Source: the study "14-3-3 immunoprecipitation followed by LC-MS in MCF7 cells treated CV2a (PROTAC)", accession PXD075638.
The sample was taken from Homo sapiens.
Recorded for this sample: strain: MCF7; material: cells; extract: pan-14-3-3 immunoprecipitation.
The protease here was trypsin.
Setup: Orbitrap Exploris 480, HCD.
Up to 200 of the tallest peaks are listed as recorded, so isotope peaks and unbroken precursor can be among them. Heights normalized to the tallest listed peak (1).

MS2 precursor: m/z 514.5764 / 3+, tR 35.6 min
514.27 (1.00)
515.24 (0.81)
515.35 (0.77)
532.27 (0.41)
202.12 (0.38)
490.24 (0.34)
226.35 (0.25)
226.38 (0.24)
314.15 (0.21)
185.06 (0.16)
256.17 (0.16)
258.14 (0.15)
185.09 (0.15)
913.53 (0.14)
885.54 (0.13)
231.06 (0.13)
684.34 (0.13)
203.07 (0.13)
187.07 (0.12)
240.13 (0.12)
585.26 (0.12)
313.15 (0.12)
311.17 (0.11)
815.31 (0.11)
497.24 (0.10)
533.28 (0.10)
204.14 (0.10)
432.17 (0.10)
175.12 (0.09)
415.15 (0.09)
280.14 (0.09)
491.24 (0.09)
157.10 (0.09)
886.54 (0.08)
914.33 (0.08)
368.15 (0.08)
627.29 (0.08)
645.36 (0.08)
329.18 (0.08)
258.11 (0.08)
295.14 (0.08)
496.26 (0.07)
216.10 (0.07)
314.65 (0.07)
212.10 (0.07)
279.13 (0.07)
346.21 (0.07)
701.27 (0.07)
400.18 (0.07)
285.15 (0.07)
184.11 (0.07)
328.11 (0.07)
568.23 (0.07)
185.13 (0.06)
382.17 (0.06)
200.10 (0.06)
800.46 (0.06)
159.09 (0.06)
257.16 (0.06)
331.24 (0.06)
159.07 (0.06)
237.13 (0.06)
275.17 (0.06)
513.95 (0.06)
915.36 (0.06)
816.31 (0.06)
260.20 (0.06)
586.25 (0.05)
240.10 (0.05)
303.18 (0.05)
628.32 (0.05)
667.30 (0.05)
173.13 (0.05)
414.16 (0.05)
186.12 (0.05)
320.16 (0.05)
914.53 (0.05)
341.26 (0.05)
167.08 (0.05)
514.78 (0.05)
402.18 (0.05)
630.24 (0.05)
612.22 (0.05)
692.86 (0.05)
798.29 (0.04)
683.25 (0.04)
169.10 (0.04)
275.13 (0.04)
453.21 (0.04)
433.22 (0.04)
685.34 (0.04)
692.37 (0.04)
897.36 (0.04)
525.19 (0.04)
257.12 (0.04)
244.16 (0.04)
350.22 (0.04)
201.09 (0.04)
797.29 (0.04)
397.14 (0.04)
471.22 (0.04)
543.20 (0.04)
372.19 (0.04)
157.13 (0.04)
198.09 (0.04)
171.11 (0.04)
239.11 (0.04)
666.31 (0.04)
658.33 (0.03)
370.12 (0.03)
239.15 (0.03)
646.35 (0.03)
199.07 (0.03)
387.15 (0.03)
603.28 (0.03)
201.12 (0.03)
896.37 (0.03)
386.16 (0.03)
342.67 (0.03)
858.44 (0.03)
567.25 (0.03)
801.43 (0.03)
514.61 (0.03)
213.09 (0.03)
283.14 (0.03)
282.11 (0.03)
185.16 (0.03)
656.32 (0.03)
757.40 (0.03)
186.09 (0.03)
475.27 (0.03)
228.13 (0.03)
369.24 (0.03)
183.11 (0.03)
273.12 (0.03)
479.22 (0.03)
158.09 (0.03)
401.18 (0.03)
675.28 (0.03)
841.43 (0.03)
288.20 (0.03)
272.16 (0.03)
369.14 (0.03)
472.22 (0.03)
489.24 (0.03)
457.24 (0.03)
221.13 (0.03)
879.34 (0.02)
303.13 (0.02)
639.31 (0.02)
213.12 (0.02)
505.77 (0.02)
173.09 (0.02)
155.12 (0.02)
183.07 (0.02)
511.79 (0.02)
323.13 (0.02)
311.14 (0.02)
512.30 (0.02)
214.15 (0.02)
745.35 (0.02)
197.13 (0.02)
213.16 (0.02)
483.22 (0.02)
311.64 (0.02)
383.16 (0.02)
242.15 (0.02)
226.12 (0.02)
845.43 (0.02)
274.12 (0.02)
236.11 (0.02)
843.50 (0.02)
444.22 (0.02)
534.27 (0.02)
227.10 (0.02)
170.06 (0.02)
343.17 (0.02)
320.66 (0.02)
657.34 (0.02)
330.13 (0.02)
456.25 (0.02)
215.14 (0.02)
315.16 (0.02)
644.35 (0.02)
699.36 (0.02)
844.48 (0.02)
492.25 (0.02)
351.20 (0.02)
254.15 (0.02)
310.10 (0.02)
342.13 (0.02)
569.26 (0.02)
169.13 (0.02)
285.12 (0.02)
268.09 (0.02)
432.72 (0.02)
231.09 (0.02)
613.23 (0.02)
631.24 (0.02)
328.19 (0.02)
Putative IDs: {"DDPSQSAN[Ammonia-loss]VLGEAQK": "moderate"}
Interpreted peaks: 203.07 -> a2, 231.06 -> b2, 240.10 -> int. GEA-H2O, 257.16 -> y2-H2O, 258.11 -> int. GEA, 258.14 -> y2-NH3, 275.17 -> y2, 285.12 -> int. SQS-H2O, 295.14 -> int. PSQ-H2O, 303.13 -> int. SQS, 310.10 -> b3-H2O, 313.15 -> int. PSQ, 328.11 -> b3, 328.19 -> y3-H2O, 329.18 -> y3-NH3, 346.21 -> y3, 386.16 -> int. GEAQ, 387.15 -> a4, 397.14 -> b4-H2O, 400.18 -> int. PSQS, 415.15 -> b4, 457.24 -> y4-H2O, 471.22 -> int. PSQSA, 472.22 -> int. PSQSA+i, 525.19 -> b5-H2O, 532.27 -> y5, 533.28 -> y5+i, 543.20 -> b5, 568.23 -> int. PSQSAN[Ammonia-loss], 612.22 -> b6-H2O, 613.23 -> b6-H2O+i, 628.32 -> y6-NH3, 630.24 -> b6, 631.24 -> b6+i, 645.36 -> y6, 656.32 -> y13²⁺, 683.25 -> b7-H2O, 701.27 -> b7, 798.29 -> b8, 841.43 -> y8, 879.34 -> b9-H2O, 897.36 -> b9